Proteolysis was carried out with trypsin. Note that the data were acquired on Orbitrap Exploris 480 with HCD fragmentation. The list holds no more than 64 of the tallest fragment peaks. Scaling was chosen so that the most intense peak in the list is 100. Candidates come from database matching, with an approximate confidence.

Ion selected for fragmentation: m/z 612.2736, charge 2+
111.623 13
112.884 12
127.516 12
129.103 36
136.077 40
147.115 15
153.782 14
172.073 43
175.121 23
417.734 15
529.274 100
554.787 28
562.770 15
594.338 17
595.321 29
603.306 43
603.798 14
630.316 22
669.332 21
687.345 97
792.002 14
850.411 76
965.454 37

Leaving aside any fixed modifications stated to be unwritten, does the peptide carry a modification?
None.

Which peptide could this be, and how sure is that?
GNSDYGTPEQR
P(correct): 99%
Competing matches: none found

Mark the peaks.
ion	m/z
imm(Y)	136.08
b2	172.07
y1	175.12
y4	529.27
y5	630.32
y6-H2O	669.33
y6	687.35
y7	850.41
y8	965.45